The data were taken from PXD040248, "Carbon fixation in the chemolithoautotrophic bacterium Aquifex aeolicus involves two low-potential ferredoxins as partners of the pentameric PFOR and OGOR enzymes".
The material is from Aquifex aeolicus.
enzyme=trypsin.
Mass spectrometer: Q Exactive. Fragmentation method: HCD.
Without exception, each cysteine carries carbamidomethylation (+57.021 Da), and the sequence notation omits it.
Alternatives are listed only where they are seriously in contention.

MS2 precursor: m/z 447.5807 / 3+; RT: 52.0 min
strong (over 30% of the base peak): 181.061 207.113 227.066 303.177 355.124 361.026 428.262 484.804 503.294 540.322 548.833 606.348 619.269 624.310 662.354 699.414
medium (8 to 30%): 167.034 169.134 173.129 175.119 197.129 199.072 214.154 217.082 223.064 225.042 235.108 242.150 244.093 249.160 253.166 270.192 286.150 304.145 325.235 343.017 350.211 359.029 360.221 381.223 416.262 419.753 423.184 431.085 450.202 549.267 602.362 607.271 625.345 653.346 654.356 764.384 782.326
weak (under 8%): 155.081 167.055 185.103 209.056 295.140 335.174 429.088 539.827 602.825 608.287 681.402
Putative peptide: EDQLRPVSIQR, 99%
Modifications: none; Elemental formula: C56H97N19O19; Error: -0.4 ppm; Matched intensity: 57%; Neutral mass: 1339.720 Da; Order not fixed by the main ion series: none
Fragment assignments:
ion	m/z
PV-CO internal	169.13
y1+	175.12
PV internal	197.13
QL-CO internal	214.15
a2+	217.08
b2-H2O+	227.07
QL internal	242.15
DQ internal	244.09
LR internal	270.19
y2-NH3+	286.15
y2+	303.18
y6++	350.21
b3-H2O+	355.12
y3+	416.26
y7-NH3++	419.75
y7++	428.26
y8++	484.80
y4+	503.29
y9-H2O++	539.83
y9-NH3++	540.32
y9++	548.83
y5+	602.36
y10++	606.35
b5-H2O+	624.31
y6-H2O+	681.40
y6+	699.41